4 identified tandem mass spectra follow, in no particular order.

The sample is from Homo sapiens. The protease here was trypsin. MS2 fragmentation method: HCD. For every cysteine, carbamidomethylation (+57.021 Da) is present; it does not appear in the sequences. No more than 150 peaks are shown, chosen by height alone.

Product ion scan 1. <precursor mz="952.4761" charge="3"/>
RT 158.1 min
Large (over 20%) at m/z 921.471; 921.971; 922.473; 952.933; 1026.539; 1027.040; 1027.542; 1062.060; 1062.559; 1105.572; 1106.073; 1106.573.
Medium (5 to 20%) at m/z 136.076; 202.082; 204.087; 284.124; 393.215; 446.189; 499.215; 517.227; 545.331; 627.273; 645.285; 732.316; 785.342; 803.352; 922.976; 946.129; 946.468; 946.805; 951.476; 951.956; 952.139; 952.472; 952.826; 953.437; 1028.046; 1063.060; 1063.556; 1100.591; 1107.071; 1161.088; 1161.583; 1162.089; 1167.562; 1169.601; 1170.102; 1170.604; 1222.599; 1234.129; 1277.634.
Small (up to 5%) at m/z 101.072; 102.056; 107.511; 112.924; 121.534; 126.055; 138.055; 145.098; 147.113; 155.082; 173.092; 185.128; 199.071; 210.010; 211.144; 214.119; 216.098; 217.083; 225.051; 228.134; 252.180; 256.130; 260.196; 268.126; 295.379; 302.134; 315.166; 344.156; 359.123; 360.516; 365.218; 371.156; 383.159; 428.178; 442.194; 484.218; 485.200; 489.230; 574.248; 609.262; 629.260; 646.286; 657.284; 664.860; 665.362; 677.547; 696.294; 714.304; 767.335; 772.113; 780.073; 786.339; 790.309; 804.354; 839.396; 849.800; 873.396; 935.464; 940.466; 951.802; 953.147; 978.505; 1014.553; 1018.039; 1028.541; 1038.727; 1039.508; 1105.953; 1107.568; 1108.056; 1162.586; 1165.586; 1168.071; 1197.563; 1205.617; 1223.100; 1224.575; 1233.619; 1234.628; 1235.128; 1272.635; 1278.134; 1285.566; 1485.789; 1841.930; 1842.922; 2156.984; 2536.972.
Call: ATESGAQSAPLPMEGVDISPKQDEGVLK selected as M+1
Confidence in the match: 90%
Monoisotopic mass: 2853.4066 Da
Ions assigned: 147.113 y1, 260.196 y2, 545.331 y5, 1100.591 y10, 664.860 y12^2, 1841.930 y17, 921.471 y17^2, 1026.539 y19^2, 1062.060 y20^2, 1105.572 y21^2, 1169.601 y22^2, 173.092 b2, 302.134 b3, 446.189 b5, 517.227 b6, 645.285 b7, 732.316 b8, 803.352 b9, 1161.088 y22-NH3^2, 155.082 b2-H2O, 284.124 b3-H2O, 371.156 b4-H2O, 428.178 b5-H2O, 499.215 b6-H2O, 627.273 b7-H2O, 714.304 b8-H2O, 785.342 b9-H2O, 145.098 a2, 489.230 a6, 952.139 parent^3, 199.071 int ES-H2O, 211.144 int PL, 216.098 int QS, 217.083 int ES, 256.130 int SAP, 344.156 int SGAQ, 629.260 int PMEGVD, 101.072 imm Q, 102.056 imm E, 646.286 b7 13C, 665.362 y12^2 13C, 786.339 b9-H2O 13C, 804.354 b9 13C, 921.971 y17^2 13C, 922.473 y17^2 13C2, 922.976 y17^2 13C3, 952.472 parent^3 13C, 1027.040 y19^2 13C, 1027.542 y19^2 13C2, 1028.046 y19^2 13C3, 1062.559 y20^2 13C, 1063.060 y20^2 13C2, 1063.556 y20^2 13C3, 1106.073 y21^2 13C, 1106.573 y21^2 13C2, 1107.071 y21^2 13C3, 1161.583 y22-NH3^2 13C, 1162.089 y22-NH3^2 13C2, 1162.586 y22-NH3^2 13C3, 1170.102 y22^2 13C, 1170.604 y22^2 13C2, 1842.922 y17 13C

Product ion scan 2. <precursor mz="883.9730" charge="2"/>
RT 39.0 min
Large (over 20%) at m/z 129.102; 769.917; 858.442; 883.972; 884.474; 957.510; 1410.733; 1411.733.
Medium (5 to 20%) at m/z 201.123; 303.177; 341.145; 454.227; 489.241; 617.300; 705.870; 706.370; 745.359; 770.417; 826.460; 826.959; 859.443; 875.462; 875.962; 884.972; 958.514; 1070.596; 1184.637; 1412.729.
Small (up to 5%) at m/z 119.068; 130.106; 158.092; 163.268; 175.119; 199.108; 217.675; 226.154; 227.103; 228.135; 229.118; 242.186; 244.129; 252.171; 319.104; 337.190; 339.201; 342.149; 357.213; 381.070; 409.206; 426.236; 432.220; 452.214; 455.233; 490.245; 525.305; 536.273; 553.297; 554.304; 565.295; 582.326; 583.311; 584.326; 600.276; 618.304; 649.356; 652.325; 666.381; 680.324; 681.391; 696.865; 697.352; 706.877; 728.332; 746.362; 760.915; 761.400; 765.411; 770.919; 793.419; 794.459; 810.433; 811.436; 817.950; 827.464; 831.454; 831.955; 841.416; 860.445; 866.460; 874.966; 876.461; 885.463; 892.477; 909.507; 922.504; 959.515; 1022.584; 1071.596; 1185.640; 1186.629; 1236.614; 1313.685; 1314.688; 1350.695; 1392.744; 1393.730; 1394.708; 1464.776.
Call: DLKPENIVLQQGEQR
Confidence in the match: 99%
Monoisotopic mass: 1765.9323 Da
Ions assigned: 175.119 y1, 303.177 y2, 432.220 y3, 489.241 y4, 617.300 y5, 745.359 y6, 858.442 y7, 957.510 y8, 1070.596 y9, 1184.637 y10, 1313.685 y11, 1410.733 y12, 705.870 y12^2, 769.917 y13^2, 826.460 y14^2, 229.118 b2, 357.213 b3, 583.311 b5, 697.352 b6, 810.433 b7, 909.507 b8, 1022.584 b9, 1464.776 b13, 158.092 y1-NH3, 600.276 y5-NH3, 728.332 y6-NH3, 841.416 y7-NH3, 696.865 y12-H2O^2, 760.915 y13-H2O^2, 761.400 y13-NH3^2, 817.950 y14-NH3^2, 339.201 b3-H2O, 565.295 b5-H2O, 680.324 b6-NH3, 892.477 b8-NH3, 201.123 a2, 874.966 parent-H2O^2, 875.462 parent-NH3^2, 883.972 parent^2, 199.108 int PE-CO, 226.154 int KP, 227.103 int PE, 228.135 int NI, 242.186 int LK, 341.145 int PEN, 454.227 int PENI, 553.297 int PENIV, 666.381 int PENIVL, 342.149 int PEN 13C, 455.233 int PENI 13C, 490.245 y4 13C, 554.304 int PENIV 13C, 618.304 y5 13C, 706.370 y12^2 13C, 706.877 y12^2 13C2, 746.362 y6 13C, 770.417 y13^2 13C, 770.919 y13^2 13C2, 811.436 b7 13C, 826.959 y14^2 13C, 827.464 y14^2 13C2, 859.443 y7 13C, 860.445 y7 13C2, 875.962 parent-NH3^2 13C, 876.461 parent-NH3^2 13C2, 884.474 parent^2 13C, 884.972 parent^2 13C2, 958.514 y8 13C, 959.515 y8 13C2, 1071.596 y9 13C, 1185.640 y10 13C, 1314.688 y11 13C, 1411.733 y12 13C, 1412.729 y12 13C2

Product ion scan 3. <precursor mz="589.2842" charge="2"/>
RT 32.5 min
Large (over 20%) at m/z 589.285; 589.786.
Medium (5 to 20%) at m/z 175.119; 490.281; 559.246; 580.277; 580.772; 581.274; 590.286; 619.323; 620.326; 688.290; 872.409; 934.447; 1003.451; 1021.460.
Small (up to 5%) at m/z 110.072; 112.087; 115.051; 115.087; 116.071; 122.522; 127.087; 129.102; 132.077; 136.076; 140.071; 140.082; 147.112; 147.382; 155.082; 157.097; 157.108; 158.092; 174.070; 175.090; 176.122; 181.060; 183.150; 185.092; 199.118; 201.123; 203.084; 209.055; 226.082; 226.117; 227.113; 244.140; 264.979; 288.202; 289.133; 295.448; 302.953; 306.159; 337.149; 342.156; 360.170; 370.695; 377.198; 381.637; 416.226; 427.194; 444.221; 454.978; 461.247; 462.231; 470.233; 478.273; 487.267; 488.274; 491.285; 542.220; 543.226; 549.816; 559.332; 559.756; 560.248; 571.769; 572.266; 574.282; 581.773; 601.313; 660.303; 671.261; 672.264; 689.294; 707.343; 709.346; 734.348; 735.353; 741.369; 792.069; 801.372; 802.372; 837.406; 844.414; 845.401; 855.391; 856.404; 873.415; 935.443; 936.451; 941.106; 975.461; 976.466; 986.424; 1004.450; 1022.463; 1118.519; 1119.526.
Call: RSAEDELAMR
Confidence in the match: 99%
Monoisotopic mass: 1176.5557 Da
Ions assigned: 175.119 y1, 306.159 y2, 377.198 y3, 490.281 y4, 619.323 y5, 734.348 y6, 1021.460 y9, 244.140 b2, 444.221 b4, 559.246 b5, 688.290 b6, 801.372 b7, 872.409 b8, 1003.451 b9, 157.108 y1-H2O, 158.092 y1-NH3, 289.133 y2-NH3, 360.170 y3-NH3, 601.313 y5-H2O, 227.113 b2-NH3, 427.194 b4-NH3, 542.220 b5-NH3, 671.261 b6-NH3, 855.391 b8-NH3, 986.424 b9-NH3, 416.226 a4, 844.414 a8, 975.461 a9, 580.277 parent-H2O^2, 580.772 parent-NH3^2, 589.285 parent^2, 175.090 int AM-CO, 203.084 int AM, 112.087 imm R-NH3, 176.122 y1 13C, 491.285 y4 13C, 543.226 b5-NH3 13C, 560.248 b5 13C, 581.274 parent-NH3^2 13C, 581.773 parent-NH3^2 13C2, 589.786 parent^2 13C, 590.286 parent^2 13C2, 620.326 y5 13C, 672.264 b6-NH3 13C, 689.294 b6 13C, 735.353 y6 13C, 802.372 b7 13C, 873.415 b8 13C, 976.466 a9 13C, 1004.450 b9 13C, 1022.463 y9 13C

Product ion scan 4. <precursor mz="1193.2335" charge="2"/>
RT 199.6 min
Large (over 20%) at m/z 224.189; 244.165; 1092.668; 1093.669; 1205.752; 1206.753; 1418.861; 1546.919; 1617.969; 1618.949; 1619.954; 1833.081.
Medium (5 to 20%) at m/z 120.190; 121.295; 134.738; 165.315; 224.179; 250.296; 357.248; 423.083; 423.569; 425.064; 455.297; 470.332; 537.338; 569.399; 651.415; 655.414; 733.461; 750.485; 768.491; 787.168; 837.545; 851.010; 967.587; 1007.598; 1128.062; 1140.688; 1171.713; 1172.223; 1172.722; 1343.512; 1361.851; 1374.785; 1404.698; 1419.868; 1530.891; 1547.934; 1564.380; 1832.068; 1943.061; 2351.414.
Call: [Carbamyl]-LLGKVTIAQGGVLPNIQAVLLPK
Confidence in the match: 85%
Competing matches: LLGK[Carbamyl]VTIAQGGVLPNIQAVLLPK - 15%
Too few site-determining ions to place the modification firmly.
Monoisotopic mass: 2384.4519 Da
Ions assigned (best match): 244.165 y2, 357.248 y3, 470.332 y4, 569.399 y5, 1092.668 y10, 1205.752 y11, 1361.851 y13, 1418.861 y14, 1546.919 y15, 1832.068 y18, 455.297 b4, 655.414 b6, 768.491 b7, 967.587 b9, 1617.969 b16, 537.338 b5-NH3, 750.485 b7-H2O, 1007.598 b10-NH3, 1093.669 y10 13C, 1206.753 y11 13C, 1419.868 y14 13C, 1547.934 y15 13C, 1833.081 y18 13C